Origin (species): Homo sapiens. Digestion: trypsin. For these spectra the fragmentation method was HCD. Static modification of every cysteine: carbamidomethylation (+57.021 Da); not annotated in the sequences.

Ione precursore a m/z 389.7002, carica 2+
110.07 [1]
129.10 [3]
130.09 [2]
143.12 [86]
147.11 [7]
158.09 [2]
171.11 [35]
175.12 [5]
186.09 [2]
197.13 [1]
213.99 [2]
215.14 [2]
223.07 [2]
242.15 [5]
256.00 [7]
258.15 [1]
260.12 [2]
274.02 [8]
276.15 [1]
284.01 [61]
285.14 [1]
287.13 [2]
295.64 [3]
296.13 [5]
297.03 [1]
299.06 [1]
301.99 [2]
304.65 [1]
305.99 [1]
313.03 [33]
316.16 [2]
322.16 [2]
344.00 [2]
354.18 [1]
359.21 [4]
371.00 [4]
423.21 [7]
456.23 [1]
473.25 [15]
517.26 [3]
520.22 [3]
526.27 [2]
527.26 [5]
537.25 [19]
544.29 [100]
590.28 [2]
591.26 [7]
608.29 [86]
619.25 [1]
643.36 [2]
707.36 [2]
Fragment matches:
- y(1)+, 175.12
- y(2)+, 322.16
- y(3)+, 423.21
- y(4)+, 537.25
- y(5)+, 608.29
- y(5)++, 304.65
- y(6)+, 707.36
- y(6)++, 354.18
- b(2)+, 171.11
- b(3)+, 242.15
- y(1)-NH3+, 158.09
- y(3)-CH4SO+, 359.21
- y(4)-CH4SO+, 473.25
- y(4)-NH3+, 520.22
- y(4)-H2O++, 260.12
- y(5)-CH4SO+, 544.29
- y(5)-H2O+, 590.28
- y(5)-NH3+, 591.26
- y(5)-H2O++, 295.64
- y(5)-NH3++, 296.13
- y(6)-CH4SO+, 643.36
- a(2)+, 143.12
- internal AN, 186.09
Putative IDs:
1) AVANTM(+15.99)R [99%]
Intensity explained: 71%
Protein match: T-complex protein 1 subunit epsilon (CCT5, P48643)
Protein positions: 43-49
Taxon: Homo sapiens
Residues whose order the peaks leave open: none